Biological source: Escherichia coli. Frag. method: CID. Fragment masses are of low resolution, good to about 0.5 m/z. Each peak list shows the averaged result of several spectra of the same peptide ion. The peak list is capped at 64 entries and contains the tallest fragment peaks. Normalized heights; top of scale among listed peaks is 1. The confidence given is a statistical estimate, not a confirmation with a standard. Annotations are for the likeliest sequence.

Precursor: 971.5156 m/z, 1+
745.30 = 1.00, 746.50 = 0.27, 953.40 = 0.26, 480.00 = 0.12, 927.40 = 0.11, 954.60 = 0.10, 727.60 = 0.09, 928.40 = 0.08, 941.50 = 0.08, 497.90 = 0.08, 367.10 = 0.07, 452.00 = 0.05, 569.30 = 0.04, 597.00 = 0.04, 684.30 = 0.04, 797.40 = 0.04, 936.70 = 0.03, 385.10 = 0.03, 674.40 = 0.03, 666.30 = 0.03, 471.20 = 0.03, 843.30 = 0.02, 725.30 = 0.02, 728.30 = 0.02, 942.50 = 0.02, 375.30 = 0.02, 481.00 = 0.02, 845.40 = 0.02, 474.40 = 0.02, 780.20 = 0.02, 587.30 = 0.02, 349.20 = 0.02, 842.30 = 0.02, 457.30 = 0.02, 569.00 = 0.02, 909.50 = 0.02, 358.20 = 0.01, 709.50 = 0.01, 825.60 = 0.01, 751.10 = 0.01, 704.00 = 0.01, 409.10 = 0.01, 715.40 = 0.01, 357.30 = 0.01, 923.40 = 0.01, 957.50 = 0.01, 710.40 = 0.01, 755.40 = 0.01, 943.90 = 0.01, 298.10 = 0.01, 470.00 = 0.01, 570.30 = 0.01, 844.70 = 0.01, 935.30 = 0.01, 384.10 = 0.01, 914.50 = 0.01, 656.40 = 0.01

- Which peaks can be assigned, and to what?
  b4-H2O	367.10
b7-H2O	666.30
y6	674.40
b7	684.30
y7	745.30
b8	797.40
p-H2O	953.40

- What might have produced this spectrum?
  Q[-17.0265]DASLVSIR
Confidence: firm
Not ruled out: none

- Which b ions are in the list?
  b7 and b8.